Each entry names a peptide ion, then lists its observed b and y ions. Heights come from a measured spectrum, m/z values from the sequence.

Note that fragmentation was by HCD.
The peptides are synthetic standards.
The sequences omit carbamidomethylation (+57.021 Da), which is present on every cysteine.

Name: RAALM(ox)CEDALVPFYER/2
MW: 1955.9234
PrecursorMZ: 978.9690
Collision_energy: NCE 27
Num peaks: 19
175.12 42 y1
228.15 1 b2
304.16 3 y2
467.22 2 y3
559.30 3 b5
711.35 24 y5
810.41 5 y6
848.38 5 b7
923.50 3 y7
963.40 65 b8
994.54 100 y8
1034.44 5 b9
1109.56 10 y9
1147.52 9 b10
1238.61 3 y10
1246.59 34 b11
1398.64 5 y11
1782.82 10 b15
1800.83 4 y15

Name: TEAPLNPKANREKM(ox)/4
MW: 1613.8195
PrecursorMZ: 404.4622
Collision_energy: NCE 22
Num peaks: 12
166.05 3 y1
231.10 20 b2
302.13 2 b3
330.51 2 y8+++
406.22 2 y10+++
438.57 68 y11+++
462.25 100 y12+++
495.26 10 y8++
505.26 2 y13+++
552.28 7 y9++
608.83 11 y10++
657.35 13 y11++

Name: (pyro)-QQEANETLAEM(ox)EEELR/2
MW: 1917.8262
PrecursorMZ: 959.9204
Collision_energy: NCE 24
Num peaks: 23
175.12 17 y1
288.20 14 y2
369.14 27 b3
417.25 13 y3
440.18 21 b4
546.29 9 y4
554.22 16 b5
675.33 12 y5
683.26 55 b6
740.34 4 y12++
775.85 5 y13++
784.31 21 b7
822.37 29 y6
840.38 3 y14++
897.39 6 b8
904.40 3 y15++
951.41 85 y7
968.43 11 b9
1022.45 100 y8
1135.53 38 y9
1236.58 49 y10
1365.62 13 y11
1479.66 11 y12

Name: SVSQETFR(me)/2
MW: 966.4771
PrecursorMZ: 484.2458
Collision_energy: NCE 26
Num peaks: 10
187.11 29 b2
189.13 4 y1
274.14 4 b3
336.20 3 y2
347.68 2 y5++
391.20 11 y6++
437.25 12 y3
566.29 31 y4
694.35 13 y5
781.38 100 y6

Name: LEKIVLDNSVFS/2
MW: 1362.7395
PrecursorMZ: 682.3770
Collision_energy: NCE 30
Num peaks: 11
106.05 2 y1
253.12 100 y2
371.23 8 b3
484.31 16 b4
506.79 14 b9++
583.38 25 b5
696.47 15 b6
811.49 8 b7
925.54 5 b8
1012.57 29 b9
1111.64 23 b10

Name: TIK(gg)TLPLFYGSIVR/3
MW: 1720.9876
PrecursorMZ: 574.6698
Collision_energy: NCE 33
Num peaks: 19
175.12 12 y1
215.14 11 b2
274.19 5 y2
347.70 5 y6++
384.73 5 b6++
387.27 4 y3
457.28 17 b3
474.30 17 y4
526.30 4 y9++
531.32 97 y5
671.41 15 b5
694.39 100 y6
768.46 4 b6
841.46 60 y7
881.55 22 b7
954.54 8 y8
1028.61 9 b8
1051.59 12 y9
1164.68 2 y10

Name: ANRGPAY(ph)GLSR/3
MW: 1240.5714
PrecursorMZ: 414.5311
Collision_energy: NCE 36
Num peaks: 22
171.60 7 b3++
175.12 46 y1
186.09 4 b2
200.11 5 b4++
248.63 3 b5++
262.15 55 y2
342.19 23 b3
375.24 18 y3
399.21 55 b4
422.19 11 y7++
432.26 100 y4
450.70 1 y8++
496.26 19 b5
528.75 15 y9++
567.30 41 b6
585.77 20 y10++
675.29 52 y5
746.32 32 y6
810.33 1 b7
843.38 9 y7
867.35 4 b8
900.40 12 y8

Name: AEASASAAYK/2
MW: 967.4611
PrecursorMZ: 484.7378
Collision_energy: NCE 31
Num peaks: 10
201.09 100 b2
272.12 12 b3
359.16 3 b4
381.21 17 y3
452.25 10 y4
539.28 24 y5
610.32 19 y6
697.35 38 y7
768.39 81 y8
897.43 6 y9

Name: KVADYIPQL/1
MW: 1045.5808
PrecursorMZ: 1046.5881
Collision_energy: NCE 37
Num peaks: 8
228.17 13 b2
260.16 26 y2
299.21 79 b3
357.21 100 y3
414.23 71 b4
470.30 9 y4
577.30 65 b5
690.38 27 b6

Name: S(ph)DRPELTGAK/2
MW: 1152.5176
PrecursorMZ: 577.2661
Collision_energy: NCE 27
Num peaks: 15
147.11 28 y1
218.15 8 y2
275.17 14 y3
358.20 5 y7++
376.22 9 y4
436.25 74 y8++
439.13 17 b3
468.69 2 b8++
489.30 9 y5
493.77 100 y9++
504.21 2 b9++
665.23 6 b5
715.40 39 y7
936.38 6 b8
1007.42 14 b9